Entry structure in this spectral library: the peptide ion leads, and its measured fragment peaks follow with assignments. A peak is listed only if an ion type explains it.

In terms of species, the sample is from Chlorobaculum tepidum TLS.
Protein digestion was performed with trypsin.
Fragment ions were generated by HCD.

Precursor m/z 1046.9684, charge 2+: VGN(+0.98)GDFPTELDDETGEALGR
181.097 | 456 <internal-PT-H2O> / 199.107 | 812 <internal-PT> / 230.077 | 325 <internal-GN(+0.98)G> / 231.097 | 327 <internal-TE> / 232.140 | 1550 <y2> /
235.107 | 311 <internal-DF-CO> / 263.102 | 536 <internal-DF> / 288.082 | 2091 <internal-N(+0.98)GD> / 310.139 | 764 <internal-PTE-H2O> / 320.124 | 273 <internal-GDF> /
328.150 | 888 <internal-PTE> / 345.104 | 2698 <internal-GN(+0.98)GD> / 345.224 | 663 <y3> / 416.177 | 337 <a5> / 416.261 | 2335 <y4> /
426.162 | 645 <b5-H2O> / 435.151 | 383 <internal-N(+0.98)GDF> / 441.234 | 505 <internal-PTEL> / 444.172 | 786 <b5> / 545.303 | 359 <y5> /
556.261 | 580 <internal-PTELD> / 563.245 | 1179 <a6> / 573.231 | 504 <b6-H2O> / 591.240 | 291 <b6> / 602.325 | 1117 <y6> /
671.288 | 314 <internal-PTELDD> / 703.373 | 2539 <y7> / 751.851 | 659 <y14++> / 814.405 | 629 <y8-H2O> / 832.416 | 4209 <y8> /
947.442 | 3953 <y9> / 1062.469 | 4192 <y10> / 1175.553 | 4153 <y11> / 1286.585 | 708 <y12-H2O> / 1304.596 | 1930 <y12> /
1405.643 | 2091 <y13> / 1406.648 | 2092 <y13 isotope> / 1484.683 | 1094 <y14-H2O> / 1485.688 | 1224 <y14-H2O isotope> / 1502.697 | 10000 <y14> /
1649.764 | 807 <y15> / 1650.770 | 1028 <y15 isotope>
Confidence: fairly confident

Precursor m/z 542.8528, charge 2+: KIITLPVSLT
183.149 | 1104 <internal-LP-CO> / 197.128 | 1629 <internal-PV> / 201.123 | 2696 <internal-SL> / 211.144 | 1469 <internal-LP> / 214.192 | 424 <a2> /
215.139 | 1726 <y2-H2O> / 233.149 | 1623 <y2> / 242.186 | 723 <b2> / 266.150 | 4307 <internal-PVS-H2O> / 284.160 | 1833 <internal-PVS> /
302.171 | 2242 <y3-H2O> / 310.213 | 1289 <internal-LPV> / 327.277 | 704 <a3> / 328.223 | 708 <internal-IIT> / 333.732 | 1104 <b6++> /
337.260 | 682 <b3-H2O> / 355.271 | 1453 <b3> / 397.245 | 1865 <internal-LPVS> / 426.783 | 617 <b8++> / 428.323 | 387 <a4> /
438.307 | 763 <b4-H2O> / 456.318 | 984 <b4> / 498.293 | 1423 <y5-H2O> / 516.303 | 2285 <y5> / 533.849 | 442 <p-H2O++> /
551.392 | 2632 <b5-H2O> / 569.403 | 10000 <b5> / 611.379 | 537 <y6-H2O> / 629.385 | 464 <y6> / 666.458 | 479 <b6> /
765.524 | 2135 <b7> / 824.560 | 571 <a8> / 834.545 | 5020 <b8-H2O> / 852.556 | 4254 <b8> / 965.639 | 640 <b9>
Confidence: confident

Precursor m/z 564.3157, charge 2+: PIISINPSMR
183.149 | 6675 <a2> / 199.181 | 418 <internal-II-CO> / 200.139 | 173 <internal-IN-CO> / 201.124 | 274 <internal-IS> / 211.144 | 3894 <b2> /
227.176 | 101 <internal-II> / 228.135 | 150 <internal-IN> / 324.229 | 385 <b3> / 393.251 | 472 <b4-H2O> / 411.261 | 361 <b4> /
473.218 | 624 <y4-NH3> / 490.245 | 1317 <y4> / 587.261 | 415 <y5-NH3> / 604.288 | 1814 <y5> / 717.372 | 1233 <y6> /
787.376 | 221 <y7-NH3> / 804.404 | 6323 <y7> / 899.474 | 305 <y8-H2O> / 900.465 | 348 <y8-NH3> / 917.487 | 10000 <y8> /
1030.572 | 1737 <y9>
Confidence: confident

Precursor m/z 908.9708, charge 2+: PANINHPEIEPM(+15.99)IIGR
232.140 | 559 <y2> / 283.140 | 3916 <b3> / 299.172 | 439 <internal-ANI> / 345.223 | 520 <y3> / 368.229 | 1410 <a4> /
396.225 | 916 <b4> / 469.229 | 426 <internal-PEIE> / 479.232 | 423 <internal-NINH> / 493.241 | 896 <b5-NH3> / 510.267 | 971 <b5> /
619.330 | 1659 <a6> / 630.297 | 623 <b6-NH3> / 638.398 | 2390 <y6-CH4SO> / 647.326 | 1875 <b6> / 702.395 | 694 <y6> /
767.439 | 912 <y7-CH4SO> / 876.971 | 1278 <p-CH4SO++> / 877.472 | 1927 <p-CH4SO++ isotope> / 880.526 | 643 <y8-CH4SO> / 986.509 | 462 <b9> /
1106.619 | 10000 <y10-CH4SO> / 1170.613 | 2446 <y10> / 1243.682 | 1340 <y11-CH4SO> / 1357.723 | 1135 <y12-CH4SO>
Confidence: confident